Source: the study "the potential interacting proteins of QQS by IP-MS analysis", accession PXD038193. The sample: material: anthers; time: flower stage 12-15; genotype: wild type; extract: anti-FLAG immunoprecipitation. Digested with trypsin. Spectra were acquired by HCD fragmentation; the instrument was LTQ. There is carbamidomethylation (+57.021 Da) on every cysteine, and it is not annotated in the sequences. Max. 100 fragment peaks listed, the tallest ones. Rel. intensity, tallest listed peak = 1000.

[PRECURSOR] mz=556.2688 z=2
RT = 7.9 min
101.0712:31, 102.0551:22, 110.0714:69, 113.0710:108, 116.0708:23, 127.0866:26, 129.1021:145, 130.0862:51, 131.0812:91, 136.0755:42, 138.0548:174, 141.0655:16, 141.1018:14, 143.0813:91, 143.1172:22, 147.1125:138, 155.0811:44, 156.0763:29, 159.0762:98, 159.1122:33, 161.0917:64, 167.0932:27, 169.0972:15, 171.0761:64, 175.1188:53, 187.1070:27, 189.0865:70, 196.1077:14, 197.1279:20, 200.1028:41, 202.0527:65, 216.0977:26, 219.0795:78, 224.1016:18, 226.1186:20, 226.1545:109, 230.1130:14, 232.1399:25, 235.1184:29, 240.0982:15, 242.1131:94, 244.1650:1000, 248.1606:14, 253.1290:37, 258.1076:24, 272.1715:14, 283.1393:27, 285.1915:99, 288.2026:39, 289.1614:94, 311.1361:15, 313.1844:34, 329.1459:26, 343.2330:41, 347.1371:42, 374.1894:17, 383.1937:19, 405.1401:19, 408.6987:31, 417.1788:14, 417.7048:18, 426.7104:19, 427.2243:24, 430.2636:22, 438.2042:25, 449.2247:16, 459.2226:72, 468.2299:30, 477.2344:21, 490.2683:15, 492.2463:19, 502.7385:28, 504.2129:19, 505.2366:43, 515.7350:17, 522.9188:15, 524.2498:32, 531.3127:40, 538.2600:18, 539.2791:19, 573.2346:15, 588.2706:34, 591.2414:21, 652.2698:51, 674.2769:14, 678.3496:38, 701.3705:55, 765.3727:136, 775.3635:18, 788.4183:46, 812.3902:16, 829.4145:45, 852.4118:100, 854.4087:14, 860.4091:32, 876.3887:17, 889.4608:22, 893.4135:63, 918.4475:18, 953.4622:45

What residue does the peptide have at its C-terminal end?
Lysine, i.e. K.

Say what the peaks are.
y1-H2O at 129.1021, y1-NH3 at 130.0862, a2 at 131.0812, b2-H2O at 141.0655, y1 at 147.1125, b2 at 159.0762, internal SV-CO at 159.1122, internal ST-CO at 161.0917, internal SV-H2O at 169.0972, internal ST-H2O at 171.0761, internal SV at 187.1070, internal ST at 189.0865, internal VP at 197.1279, y2-H2O at 226.1545, b3-H2O at 242.1131, y2 at 244.1650, b4-H2O at 329.1459, y3 at 343.2330, y7-H2O^2 at 374.1894, y7^2 at 383.1937, y8-H2O^2 at 417.7048, y8^2 at 426.7104, y4 at 430.2636, y9-H2O^2 at 468.2299, y9^2 at 477.2344, y5 at 531.3127, y6 at 678.3496, y7 at 765.3727, y8-CH4SO at 788.4183, y8 at 852.4118, y9-CH4SO at 889.4608, y9 at 953.4622

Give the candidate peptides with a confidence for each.
ASTSSM[Oxidation]TSVPK - very strong, 99%

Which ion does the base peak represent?
Ion: y2. m/z: 244.1650. Corresponds to the last 2 residues (PK), charge 1+.

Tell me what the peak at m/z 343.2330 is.
The m/z 343.2330 peak is y3, meaning the last 3 residues (VPK), charge 1+.

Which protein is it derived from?
26S proteasome non-ATPase regulatory subunit 2 homolog A (RPN1A, Q9SIV2), residues 78 to 88; it is shared, with other genes numbering 2.